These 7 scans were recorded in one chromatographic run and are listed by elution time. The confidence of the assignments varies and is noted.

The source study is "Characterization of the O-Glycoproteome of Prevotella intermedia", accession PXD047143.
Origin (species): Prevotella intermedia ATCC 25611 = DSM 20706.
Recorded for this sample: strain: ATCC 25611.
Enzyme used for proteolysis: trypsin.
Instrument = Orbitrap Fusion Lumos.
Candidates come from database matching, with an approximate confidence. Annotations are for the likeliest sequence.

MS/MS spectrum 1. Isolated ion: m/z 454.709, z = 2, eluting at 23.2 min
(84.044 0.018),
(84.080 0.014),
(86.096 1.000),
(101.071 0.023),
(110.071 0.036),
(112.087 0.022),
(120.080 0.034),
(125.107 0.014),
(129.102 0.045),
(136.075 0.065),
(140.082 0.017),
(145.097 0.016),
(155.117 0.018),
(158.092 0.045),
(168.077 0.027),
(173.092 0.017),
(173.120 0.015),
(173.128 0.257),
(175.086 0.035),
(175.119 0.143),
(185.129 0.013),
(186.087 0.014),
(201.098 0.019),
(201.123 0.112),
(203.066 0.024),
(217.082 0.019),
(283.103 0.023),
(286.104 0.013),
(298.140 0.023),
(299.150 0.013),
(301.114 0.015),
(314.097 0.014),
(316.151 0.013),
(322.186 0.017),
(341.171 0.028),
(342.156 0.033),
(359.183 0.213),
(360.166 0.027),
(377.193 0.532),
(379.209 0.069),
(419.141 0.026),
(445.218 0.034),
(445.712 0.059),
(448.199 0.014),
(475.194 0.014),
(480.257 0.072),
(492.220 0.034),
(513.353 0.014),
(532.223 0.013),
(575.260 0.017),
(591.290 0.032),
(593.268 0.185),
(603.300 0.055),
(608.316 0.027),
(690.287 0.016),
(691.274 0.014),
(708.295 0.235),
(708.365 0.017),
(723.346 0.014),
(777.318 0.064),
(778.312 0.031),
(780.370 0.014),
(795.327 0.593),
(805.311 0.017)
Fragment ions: imm L/I 86.096 | imm R-NH3 112.087 | y(1)-NH3 158.092 | a(2) 173.128 | y(1) 175.119 | b(2) 201.123 | internal SD 203.066 | internal DT 217.082 | b(3)-H2O 298.140 | b(3) 316.151 | y(2)-H2O 359.183 | y(2)-NH3 360.166 | y(2) 377.193 | internal SDTD 419.141 | y(3)-NH3 475.194 | y(3) 492.220 | b(5) 532.223 | y(4)-H2O 575.260 | y(4) 593.268 | y(5)-H2O 690.287 | y(5)-NH3 691.274 | y(5) 708.295 | y(6)-H2O 777.318 | y(6) 795.327
Suggested sequence: ISDTDW(ox)R
Confidence: fairly confident
Alternatives: n/a
Calculated mass: 907.4036 Da
Bond coverage: 6 of 6

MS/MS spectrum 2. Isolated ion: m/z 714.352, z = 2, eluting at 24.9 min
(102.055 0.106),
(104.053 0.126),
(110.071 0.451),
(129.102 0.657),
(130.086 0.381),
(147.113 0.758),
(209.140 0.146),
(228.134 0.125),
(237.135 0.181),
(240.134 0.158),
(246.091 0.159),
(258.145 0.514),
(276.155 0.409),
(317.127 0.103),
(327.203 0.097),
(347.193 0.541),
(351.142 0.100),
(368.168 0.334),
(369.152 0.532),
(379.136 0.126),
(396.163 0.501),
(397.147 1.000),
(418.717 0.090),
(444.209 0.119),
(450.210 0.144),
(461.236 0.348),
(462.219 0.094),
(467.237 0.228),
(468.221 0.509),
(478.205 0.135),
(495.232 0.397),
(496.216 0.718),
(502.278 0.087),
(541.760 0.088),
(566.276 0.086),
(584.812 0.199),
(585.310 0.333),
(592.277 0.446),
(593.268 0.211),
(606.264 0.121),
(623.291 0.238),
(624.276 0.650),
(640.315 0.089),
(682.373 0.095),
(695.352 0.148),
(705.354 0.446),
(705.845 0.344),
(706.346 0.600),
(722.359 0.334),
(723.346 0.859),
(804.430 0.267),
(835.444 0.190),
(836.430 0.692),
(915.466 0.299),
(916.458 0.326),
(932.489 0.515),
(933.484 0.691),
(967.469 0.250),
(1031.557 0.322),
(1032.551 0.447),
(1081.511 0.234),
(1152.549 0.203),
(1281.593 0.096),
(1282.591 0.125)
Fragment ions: imm E 102.055 | imm M 104.053 | imm H 110.071 | y(1)-H2O 129.102 | y(1)-NH3 130.086 | y(1) 147.113 | internal HV-CO 209.140 | internal VQ 228.134 | internal HV 237.135 | internal MN 246.091 | y(2)-H2O 258.145 | y(2) 276.155 | internal MNA 317.127 | internal VQV 327.203 | y(3) 347.193 | a(4) 369.152 | b(4)-H2O 379.136 | b(4) 397.147 | b(8) 2+ 418.717 | y(4)-NH3 444.209 | y(4) 461.236 | a(5) 468.221 | b(5)-H2O 478.205 | b(5) 496.216 | y(10) 2+ 584.812 | y(5) 592.277 | b(6)-H2O 606.264 | b(6) 624.276 | a(7) 695.352 | y(6) 705.354 | p-NH3 2+ 705.845 | b(7) 723.346 | y(7) 804.430 | b(8) 836.430 | y(8)-NH3 915.466 | y(8) 932.489 | b(9) 967.469 | y(9) 1031.557 | b(10) 1081.511 | b(11) 1152.549 | b(12) 1281.593 | b(12) isotope 1282.591
Suggested sequence: SGN(deam)HVQVIMNAEK
Confidence: confident
Alternatives: n/a
Calculated mass: 1426.6875 Da
Bond coverage: 10 of 12

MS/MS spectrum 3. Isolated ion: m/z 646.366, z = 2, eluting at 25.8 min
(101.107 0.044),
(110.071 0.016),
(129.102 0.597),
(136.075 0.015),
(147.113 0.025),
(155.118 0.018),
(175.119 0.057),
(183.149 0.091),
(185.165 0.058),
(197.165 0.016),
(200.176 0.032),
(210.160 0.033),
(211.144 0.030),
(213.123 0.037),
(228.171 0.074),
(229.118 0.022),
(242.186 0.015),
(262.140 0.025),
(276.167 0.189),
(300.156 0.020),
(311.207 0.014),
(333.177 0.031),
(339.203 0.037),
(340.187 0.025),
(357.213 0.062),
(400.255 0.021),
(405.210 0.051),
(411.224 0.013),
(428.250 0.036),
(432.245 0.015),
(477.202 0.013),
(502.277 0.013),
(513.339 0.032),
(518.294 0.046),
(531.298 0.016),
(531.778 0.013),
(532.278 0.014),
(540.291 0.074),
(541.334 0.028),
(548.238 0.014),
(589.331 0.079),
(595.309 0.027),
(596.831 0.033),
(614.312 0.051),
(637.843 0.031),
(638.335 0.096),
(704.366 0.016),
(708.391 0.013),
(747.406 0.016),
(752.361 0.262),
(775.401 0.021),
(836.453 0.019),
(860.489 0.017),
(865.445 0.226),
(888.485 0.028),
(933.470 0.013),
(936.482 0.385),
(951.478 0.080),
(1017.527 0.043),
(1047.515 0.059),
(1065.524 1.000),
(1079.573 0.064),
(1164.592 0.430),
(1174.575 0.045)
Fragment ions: imm K 101.107 | y(1)-H2O 129.102 | imm Y 136.075 | y(1) 147.113 | a(2) 185.165 | y(2) 262.140 | y(3) 333.177 | y(4) 432.245 | y(9)-NH3 2+ 531.778 | y(9)-NH3 2+ isotope 532.278 | y(9) 2+ 540.291 | y(5) 595.309 | y(10) 2+ 596.831 | y(6) 708.391 | y(7) 836.453 | b(7) 860.489 | y(8)-H2O 933.470 | y(8) 951.478 | y(9) 1079.573
Suggested sequence: VLKDQLYVADK
Confidence: fairly confident
Alternatives: n/a
Calculated mass: 1290.7184 Da
Bond coverage: 10 of 10

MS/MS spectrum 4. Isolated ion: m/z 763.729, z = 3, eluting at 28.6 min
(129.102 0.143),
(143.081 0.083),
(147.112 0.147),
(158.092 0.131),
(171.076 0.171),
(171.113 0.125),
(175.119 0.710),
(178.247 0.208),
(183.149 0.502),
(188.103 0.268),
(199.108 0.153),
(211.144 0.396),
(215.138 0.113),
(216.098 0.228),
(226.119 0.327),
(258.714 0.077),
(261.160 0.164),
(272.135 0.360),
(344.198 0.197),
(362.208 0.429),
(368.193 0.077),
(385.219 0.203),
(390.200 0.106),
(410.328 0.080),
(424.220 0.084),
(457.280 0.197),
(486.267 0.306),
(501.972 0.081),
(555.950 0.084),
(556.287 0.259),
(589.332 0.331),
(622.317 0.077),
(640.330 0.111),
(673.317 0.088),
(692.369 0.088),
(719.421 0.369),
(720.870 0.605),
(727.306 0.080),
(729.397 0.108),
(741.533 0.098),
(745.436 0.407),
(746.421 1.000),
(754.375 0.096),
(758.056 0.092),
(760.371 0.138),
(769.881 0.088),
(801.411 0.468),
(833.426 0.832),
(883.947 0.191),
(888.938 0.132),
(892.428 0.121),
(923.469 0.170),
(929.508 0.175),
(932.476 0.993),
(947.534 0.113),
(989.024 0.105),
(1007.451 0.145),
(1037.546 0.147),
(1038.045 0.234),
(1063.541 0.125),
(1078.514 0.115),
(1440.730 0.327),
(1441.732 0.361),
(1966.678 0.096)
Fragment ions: y(1)-H2O 129.102 | y(1) 147.112 | a(2) 188.103 | b(2) 216.098 | y(3) 390.200 | internal PTPQ 424.220 | y(5) 589.332 | internal PQPADL 622.317 | internal PADLDK 640.330 | y(13) 2+ 720.870 | p-NH3 3+ 758.056 | y(7) 801.411 | y(15) 2+ 833.426 | y(16) 2+ 883.947 | y(17)-H2O 2+ 923.469 | y(8) 929.508 | y(17) 2+ 932.476 | y(18) 2+ 989.024 | y(19) 2+ 1037.546 | y(19) 2+ isotope 1038.045 | y(13) 1440.730 | y(13) isotope 1441.732
Suggested sequence: NTPLPTPQPADLDKPN(deam)AKQDK
Confidence: confident
Alternatives: n/a
Calculated mass: 2288.1648 Da
Bond coverage: 11 of 20

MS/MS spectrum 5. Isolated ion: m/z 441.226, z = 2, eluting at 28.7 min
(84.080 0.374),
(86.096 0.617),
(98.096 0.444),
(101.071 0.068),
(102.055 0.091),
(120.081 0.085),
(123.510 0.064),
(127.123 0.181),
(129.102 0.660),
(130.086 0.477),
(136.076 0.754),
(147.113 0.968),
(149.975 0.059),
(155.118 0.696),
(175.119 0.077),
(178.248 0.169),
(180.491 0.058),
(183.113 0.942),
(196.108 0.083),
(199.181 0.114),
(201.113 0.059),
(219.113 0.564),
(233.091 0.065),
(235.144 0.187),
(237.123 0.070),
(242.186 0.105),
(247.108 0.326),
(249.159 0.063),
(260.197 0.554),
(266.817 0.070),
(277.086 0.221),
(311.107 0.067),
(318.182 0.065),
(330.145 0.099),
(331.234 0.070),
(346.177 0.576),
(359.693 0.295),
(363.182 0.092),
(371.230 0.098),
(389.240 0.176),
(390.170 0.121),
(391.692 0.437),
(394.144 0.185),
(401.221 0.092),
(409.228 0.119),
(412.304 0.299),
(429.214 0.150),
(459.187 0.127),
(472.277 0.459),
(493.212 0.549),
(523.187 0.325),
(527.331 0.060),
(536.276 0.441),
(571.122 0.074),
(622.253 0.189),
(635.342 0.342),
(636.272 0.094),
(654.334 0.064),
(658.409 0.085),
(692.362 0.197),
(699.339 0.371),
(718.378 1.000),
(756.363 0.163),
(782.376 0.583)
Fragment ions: imm K-NH3 84.080 | imm L/I 86.096 | a(1) 98.096 | imm E 102.055 | y(1)-H2O 129.102 | y(1)-NH3 130.086 | imm Y 136.076 | y(1) 147.113 | a(2) 155.118 | b(2) 183.113 | y(2)-H2O 242.186 | y(2) 260.197 | internal M(ox)E 277.086 | internal YM(ox) 311.107 | a(3) 318.182 | b(3) 346.177 | y(3)-H2O 371.230 | y(3) 389.240 | internal M(ox)EL 390.170 | p-CH4SO 2+ 409.228 | b(4)-CH4SO 429.214 | y(4)-CH4SO 472.277 | b(4) 493.212 | y(4) 536.276 | b(5) 622.253 | y(5)-CH4SO 635.342 | y(6)-CH4SO 692.362 | y(5) 699.339 | y(6) 756.363
Suggested sequence: (+26)-VGYM(ox)ELK
Confidence: fairly confident
Alternatives: n/a
Calculated mass: 880.4364 Da
Bond coverage: 6 of 6
Source protein: Lipocalin-like domain-containing protein (CTI18_04615, A0A2G8IAY5)
Protein positions: 133-139

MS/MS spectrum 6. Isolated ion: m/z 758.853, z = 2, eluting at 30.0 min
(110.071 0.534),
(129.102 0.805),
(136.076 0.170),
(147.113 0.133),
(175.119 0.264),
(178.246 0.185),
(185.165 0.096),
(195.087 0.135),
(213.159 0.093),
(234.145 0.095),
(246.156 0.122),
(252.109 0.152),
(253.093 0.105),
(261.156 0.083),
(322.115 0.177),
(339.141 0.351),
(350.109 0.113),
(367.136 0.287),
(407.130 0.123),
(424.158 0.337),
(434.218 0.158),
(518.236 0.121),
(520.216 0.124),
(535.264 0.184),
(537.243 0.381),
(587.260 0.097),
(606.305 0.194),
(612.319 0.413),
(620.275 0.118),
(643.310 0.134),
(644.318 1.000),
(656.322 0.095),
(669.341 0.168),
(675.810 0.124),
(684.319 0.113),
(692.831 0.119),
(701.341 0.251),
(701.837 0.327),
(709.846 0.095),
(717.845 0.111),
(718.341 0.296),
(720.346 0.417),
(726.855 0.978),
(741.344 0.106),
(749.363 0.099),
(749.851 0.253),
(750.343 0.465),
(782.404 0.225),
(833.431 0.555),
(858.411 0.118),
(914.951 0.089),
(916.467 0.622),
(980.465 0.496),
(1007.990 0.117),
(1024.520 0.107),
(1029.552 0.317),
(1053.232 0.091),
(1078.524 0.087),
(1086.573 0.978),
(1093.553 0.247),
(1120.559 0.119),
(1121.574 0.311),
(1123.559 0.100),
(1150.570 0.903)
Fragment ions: imm H 110.071 | y(1) 175.119 | internal HG 195.087 | y(2) 246.156 | internal N(deam)H 253.093 | a(3) 339.141 | b(3)-NH3 350.109 | b(3) 367.136 | b(4)-NH3 407.130 | b(4) 424.158 | y(4) 434.218 | y(5)-NH3 518.236 | b(5)-NH3 520.216 | y(5) 535.264 | b(5) 537.243 | y(6) 606.305 | y(12)-CH4SO 2+ 612.319 | b(6)-CH4SO 620.275 | y(12) 2+ 644.318 | y(13)-H2O 2+ 692.831 | y(13) 2+ 701.837 | y(7) 720.346 | p-CH4SO 2+ 726.855 | p-H2O 2+ 749.851 | p-NH3 2+ 750.343 | y(8) 833.431 | y(9)-CH4SO 916.467 | y(9) 980.465 | y(10)-CH4SO 1029.552 | y(11)-CH4SO 1086.573 | y(10) 1093.553 | y(11) 1150.570
Suggested sequence: NN(deam)HGLM(ox)INATGMAR
Confidence: leaning
Alternatives: N(deam)NHGLM(ox)INATGMAR, doubtful

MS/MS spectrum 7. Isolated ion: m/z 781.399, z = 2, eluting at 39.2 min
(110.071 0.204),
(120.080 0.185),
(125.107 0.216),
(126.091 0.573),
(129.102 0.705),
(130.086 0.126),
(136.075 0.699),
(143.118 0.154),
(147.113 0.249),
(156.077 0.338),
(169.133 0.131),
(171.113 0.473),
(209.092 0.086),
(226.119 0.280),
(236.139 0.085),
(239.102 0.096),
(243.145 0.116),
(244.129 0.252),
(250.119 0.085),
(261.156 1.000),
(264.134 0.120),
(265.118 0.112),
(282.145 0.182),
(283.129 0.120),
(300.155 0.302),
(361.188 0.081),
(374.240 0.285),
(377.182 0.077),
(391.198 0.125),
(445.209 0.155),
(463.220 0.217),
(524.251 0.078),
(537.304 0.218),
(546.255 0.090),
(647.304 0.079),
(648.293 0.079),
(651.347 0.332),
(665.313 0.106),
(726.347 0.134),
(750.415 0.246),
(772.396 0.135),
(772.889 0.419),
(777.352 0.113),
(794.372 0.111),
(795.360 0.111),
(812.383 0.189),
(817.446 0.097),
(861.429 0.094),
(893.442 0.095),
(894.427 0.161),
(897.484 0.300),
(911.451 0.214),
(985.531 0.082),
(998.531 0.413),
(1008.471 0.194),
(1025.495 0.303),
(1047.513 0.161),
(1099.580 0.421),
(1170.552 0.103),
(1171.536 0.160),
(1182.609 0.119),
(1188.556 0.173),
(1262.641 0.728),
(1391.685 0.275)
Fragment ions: imm F 120.080 | y(1)-H2O 129.102 | y(1)-NH3 130.086 | imm Y 136.075 | a(1) 143.118 | y(1) 147.113 | b(1) 171.113 | y(2)-H2O 243.145 | y(2)-NH3 244.129 | y(2) 261.156 | internal YT 265.118 | b(2)-H2O 282.145 | b(2)-NH3 283.129 | b(2) 300.155 | internal FVN 361.188 | y(3) 374.240 | internal VNY 377.182 | internal NYI 391.198 | b(3)-H2O 445.209 | b(3) 463.220 | internal FVNY 524.251 | y(4) 537.304 | b(4)-H2O 546.255 | b(5)-H2O 647.304 | b(5)-NH3 648.293 | y(5) 651.347 | b(5) 665.313 | y(6) 750.415 | p-H2O 2+ 772.396 | p-NH3 2+ 772.889 | b(6)-H2O 794.372 | b(6)-NH3 795.360 | b(6) 812.383 | b(7)-H2O 893.442 | b(7)-NH3 894.427 | y(7) 897.484 | b(7) 911.451 | y(8) 998.531 | b(8)-NH3 1008.471 | b(8) 1025.495 | y(9) 1099.580 | b(9)-H2O 1170.552 | b(9)-NH3 1171.536 | b(9) 1188.556 | y(10) 1262.641 | y(11) 1391.685
Suggested sequence: (ac)-KEYTTFVNYINK
Confidence: fairly confident
Alternatives: n/a
Calculated mass: 1560.7824 Da
Bond coverage: 11 of 11
Source protein: ATP-dependent zinc metalloprotease FtsH (ftsH, A0A2G9IGA4)
Protein positions: 49-60